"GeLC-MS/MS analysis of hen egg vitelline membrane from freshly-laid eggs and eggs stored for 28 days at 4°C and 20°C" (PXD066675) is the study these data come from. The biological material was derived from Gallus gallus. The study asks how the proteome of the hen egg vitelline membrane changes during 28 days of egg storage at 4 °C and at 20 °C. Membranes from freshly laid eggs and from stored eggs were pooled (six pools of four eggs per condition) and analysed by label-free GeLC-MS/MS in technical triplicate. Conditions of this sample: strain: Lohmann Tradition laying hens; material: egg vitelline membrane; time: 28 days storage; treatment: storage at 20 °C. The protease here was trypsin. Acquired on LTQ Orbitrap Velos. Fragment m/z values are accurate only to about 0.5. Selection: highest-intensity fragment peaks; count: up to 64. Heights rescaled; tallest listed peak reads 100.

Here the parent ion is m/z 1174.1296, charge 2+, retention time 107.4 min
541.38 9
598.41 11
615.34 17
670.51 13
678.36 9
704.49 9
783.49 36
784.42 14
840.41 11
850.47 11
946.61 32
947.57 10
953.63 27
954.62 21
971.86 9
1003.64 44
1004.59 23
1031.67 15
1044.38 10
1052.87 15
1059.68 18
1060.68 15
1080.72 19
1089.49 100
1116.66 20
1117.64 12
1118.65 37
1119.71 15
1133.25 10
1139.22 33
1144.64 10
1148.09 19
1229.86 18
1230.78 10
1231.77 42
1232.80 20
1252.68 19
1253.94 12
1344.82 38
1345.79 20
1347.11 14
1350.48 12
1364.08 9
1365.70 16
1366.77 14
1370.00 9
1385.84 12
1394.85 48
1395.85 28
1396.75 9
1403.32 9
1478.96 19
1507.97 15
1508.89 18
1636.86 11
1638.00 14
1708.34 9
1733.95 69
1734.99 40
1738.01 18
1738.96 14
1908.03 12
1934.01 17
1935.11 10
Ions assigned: 1089.49 (y19++), 1394.85 (y12), 1003.64 (y9), 1231.77 (y11), 1344.82 (b12), 1118.65 (y10), 946.61 (y8), 1395.85 (y12 iso1), 953.63 (b9), 1004.59 (y9 iso1), 1232.80 (y11 iso1), 1345.79 (b12 iso1), 1116.66 (b10), 1738.01 (y15), 1229.86 (b11), 1119.71 (y10 iso1), 1052.87 (b19++), 1507.97 (y13), 1738.96 (y15 iso1), 1117.64 (b10 iso1), 1636.86 (y14), 840.41 (b8), 947.57 (y8 iso1), 1230.78 (b11 iso1), 704.49 (y6)
Candidates:
1. GIPKDVTELYLDGNQFTLVPK | 0.99
Formula: C108H171N25O33
Precursor error: -1.1 ppm
Explained intensity: 50%